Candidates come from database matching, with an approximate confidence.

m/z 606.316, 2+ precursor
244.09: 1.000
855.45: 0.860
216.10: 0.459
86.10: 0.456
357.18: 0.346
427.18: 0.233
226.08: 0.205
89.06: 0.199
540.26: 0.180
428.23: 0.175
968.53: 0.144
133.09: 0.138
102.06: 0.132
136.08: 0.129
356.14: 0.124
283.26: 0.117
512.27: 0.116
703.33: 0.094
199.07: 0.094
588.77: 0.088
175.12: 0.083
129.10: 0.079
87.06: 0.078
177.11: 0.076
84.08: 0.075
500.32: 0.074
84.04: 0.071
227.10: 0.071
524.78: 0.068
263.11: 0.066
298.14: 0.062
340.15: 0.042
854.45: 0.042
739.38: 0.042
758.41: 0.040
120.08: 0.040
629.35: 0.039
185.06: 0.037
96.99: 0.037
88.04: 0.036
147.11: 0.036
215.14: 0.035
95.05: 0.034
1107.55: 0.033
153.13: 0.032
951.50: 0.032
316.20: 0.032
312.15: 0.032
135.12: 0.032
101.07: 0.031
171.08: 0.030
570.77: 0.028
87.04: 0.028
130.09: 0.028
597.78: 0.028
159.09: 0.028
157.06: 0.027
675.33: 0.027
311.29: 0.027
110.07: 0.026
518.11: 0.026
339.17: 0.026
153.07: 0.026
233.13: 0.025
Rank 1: NEIPEEALYK(+6.02)
Confidence: near certain, 99%
Other possibilities: none in contention
Mods: a heavy SILAC label on K10 | Chemical formula: C48[13C]6H84N12O19 | Calculated mass: 1210.6177 Da | Intensity explained: 70% | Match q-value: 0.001 | Protein's organism: Mus musculus | Measured neutral mass: 1210.617 Da
Ions assigned:
244.09: 1.000 b2
855.45: 0.860 y7
216.10: 0.459 a2
86.10: 0.456 immonium L/I
357.18: 0.346 b3
427.18: 0.233 internal PEEA
226.08: 0.205 b2-H2O
89.06: 0.199 ?
540.26: 0.180 internal PEEAL
428.23: 0.175 y7 2+
968.53: 0.144 y8
133.09: 0.138 ?
102.06: 0.132 immonium E
136.08: 0.129 immonium Y
356.14: 0.124 internal PEE
283.26: 0.117 ?
512.27: 0.116 ?
703.33: 0.094 internal PEEALY
199.07: 0.094 ?
588.77: 0.088 ?
175.12: 0.083 ?
129.10: 0.079 ?
87.06: 0.078 a1
177.11: 0.076 ?
84.08: 0.075 ?
500.32: 0.074 y4
84.04: 0.071 immonium E-H2O
227.10: 0.071 internal PE
524.78: 0.068 ?
263.11: 0.066 ?
298.14: 0.062 ?
340.15: 0.042 b3-NH3
854.45: 0.042 ?
739.38: 0.042 ?
758.41: 0.040 ?
120.08: 0.040 ?
629.35: 0.039 y5
185.06: 0.037 ?
96.99: 0.037 ?
88.04: 0.036 ?
147.11: 0.036 ?
215.14: 0.035 ?
95.05: 0.034 ?
1107.55: 0.033 ?
153.13: 0.032 y1
951.50: 0.032 ?
316.20: 0.032 y2
312.15: 0.032 ?
135.12: 0.032 y1-H2O
101.07: 0.031 ?
171.08: 0.030 ?
570.77: 0.028 ?
87.04: 0.028 ?
130.09: 0.028 ?
597.78: 0.028 ?
159.09: 0.028 ?
157.06: 0.027 ?
675.33: 0.027 ?
311.29: 0.027 ?
110.07: 0.026 ?
518.11: 0.026 ?
339.17: 0.026 b3-H2O
153.07: 0.026 ?
233.13: 0.025 ?

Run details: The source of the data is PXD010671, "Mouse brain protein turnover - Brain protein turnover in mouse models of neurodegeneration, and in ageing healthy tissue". Material from Mus musculus was analysed. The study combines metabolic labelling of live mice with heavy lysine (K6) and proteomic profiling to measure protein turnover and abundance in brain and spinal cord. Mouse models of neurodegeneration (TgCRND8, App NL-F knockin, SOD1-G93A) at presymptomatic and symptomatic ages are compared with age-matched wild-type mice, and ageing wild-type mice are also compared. Conditions of this sample: medium: heavy lysine (13C6-lysine) diet. The protease here was trypsin. The instrument in this experiment was Q Exactive; ions were fragmented by HCD.